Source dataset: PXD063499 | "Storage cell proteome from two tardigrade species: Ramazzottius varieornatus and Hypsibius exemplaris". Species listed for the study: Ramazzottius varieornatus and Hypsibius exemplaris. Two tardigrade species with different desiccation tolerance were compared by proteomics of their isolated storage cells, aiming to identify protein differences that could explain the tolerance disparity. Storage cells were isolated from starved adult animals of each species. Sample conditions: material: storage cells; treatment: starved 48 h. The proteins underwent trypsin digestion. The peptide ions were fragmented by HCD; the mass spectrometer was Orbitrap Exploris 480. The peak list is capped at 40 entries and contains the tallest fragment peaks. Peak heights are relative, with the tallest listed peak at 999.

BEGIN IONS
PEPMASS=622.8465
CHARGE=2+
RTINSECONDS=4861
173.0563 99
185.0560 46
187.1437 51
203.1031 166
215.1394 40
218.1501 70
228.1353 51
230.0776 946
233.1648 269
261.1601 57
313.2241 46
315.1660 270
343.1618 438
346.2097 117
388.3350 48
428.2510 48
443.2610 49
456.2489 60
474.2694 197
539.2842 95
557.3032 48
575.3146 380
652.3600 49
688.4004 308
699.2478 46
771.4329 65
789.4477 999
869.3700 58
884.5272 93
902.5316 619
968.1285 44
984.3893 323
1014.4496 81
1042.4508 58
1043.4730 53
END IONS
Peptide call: DGGLLTLTGAGAAK
Confidence: 99%
PTMs: none; Formula: C53H93N15O19; Theoretical neutral mass: 1243.6772 Da; Precursor error: +1.0 ppm; Cleavages seen: 9 of 13; Order not fixed by the main ion series: D1-G2, G9-A10, G11-A12, A13-K14
Ion assignments: {"218.15": "y2", "346.21": "y4", "474.27": "y6", "575.31": "y7", "688.40": "y8", "789.45": "y9", "902.53": "y10", "173.06": "b2", "230.08": "b3", "343.16": "b4", "456.25": "b5", "771.43": "b8", "884.53": "y10-18", "443.26": "y10-17^2", "539.28": "b6-18", "315.17": "a4", "428.25": "a5", "187.14": "int. LT-28", "215.14": "int. LT", "228.14": "int. GGL"}